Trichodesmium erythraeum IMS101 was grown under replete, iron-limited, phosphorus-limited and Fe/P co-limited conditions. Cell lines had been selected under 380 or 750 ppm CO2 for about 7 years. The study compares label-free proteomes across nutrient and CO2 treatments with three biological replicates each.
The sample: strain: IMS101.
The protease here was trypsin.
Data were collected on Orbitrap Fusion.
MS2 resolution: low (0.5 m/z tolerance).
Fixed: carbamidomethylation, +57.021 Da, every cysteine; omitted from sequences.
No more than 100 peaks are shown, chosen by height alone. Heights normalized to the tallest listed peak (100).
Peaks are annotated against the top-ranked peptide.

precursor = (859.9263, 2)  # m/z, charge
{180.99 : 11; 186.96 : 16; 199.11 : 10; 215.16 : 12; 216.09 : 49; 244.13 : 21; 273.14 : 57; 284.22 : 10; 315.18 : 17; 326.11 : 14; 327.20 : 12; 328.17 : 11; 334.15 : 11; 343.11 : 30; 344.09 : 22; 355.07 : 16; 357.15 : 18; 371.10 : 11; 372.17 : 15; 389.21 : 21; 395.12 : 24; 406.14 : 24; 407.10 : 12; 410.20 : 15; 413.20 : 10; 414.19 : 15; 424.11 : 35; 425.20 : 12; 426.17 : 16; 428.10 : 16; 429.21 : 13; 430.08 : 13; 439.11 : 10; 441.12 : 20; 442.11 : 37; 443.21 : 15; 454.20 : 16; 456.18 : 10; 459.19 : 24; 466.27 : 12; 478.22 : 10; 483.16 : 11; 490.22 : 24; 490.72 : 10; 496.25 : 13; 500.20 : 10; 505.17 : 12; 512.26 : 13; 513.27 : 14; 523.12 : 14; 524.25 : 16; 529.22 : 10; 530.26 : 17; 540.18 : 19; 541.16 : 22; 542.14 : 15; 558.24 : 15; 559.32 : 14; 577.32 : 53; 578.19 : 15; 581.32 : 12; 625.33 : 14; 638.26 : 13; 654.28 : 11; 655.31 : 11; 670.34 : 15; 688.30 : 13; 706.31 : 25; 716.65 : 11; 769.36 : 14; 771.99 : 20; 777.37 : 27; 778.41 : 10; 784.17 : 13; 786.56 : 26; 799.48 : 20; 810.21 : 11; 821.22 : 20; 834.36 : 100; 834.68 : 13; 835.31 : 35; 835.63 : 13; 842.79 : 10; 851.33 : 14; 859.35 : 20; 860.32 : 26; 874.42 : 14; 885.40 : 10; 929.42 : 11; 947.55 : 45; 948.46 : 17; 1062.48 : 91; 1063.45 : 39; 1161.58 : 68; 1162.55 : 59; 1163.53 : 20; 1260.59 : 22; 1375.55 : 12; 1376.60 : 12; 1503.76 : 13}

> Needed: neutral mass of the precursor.
Take the m/z, subtract 1.00728, multiply what remains by 2, and you get 1717.838 Da.

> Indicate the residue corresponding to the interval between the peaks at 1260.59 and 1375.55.
A residue mass of 115.03, that of aspartate (D), matches the observed gap of 114.96.

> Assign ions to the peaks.
834.36 y8 | 1062.48 y10 | 1161.58 y11 | 1162.55 y11 isotope | 273.14 b3 | 577.32 y5 | 216.09 b2 | 947.55 y9 | 1063.45 y10 isotope | 442.11 b5-NH3 | 777.37 y7 | 706.31 y6 | 490.22 y4 | 459.19 b5 | 1260.59 y12 | 541.16 b6-NH3 | 344.09 b4 | 389.21 y3 | 441.12 b5-H2O | 540.18 b6-H2O | 530.26 a6 | 948.46 y9 isotope | 443.21 b5-NH3 isotope | 558.24 b6 | 578.19 y5 isotope | 372.17 y3-NH3 | 326.11 b4-H2O | 1503.76 y15 | 688.30 y6-H2O or y13 2+ | 1375.55 y13 | 1376.60 y13 isotope | 581.32 y11 2+ | 929.42 y9-H2O | 778.41 y7 isotope | 199.11 b2-NH3 | 885.40 b9

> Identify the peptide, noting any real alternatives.
1) SQGADVVDIGAESTLEK - 0.99

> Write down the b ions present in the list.
b2, b3, b4, b5, b6 and b9.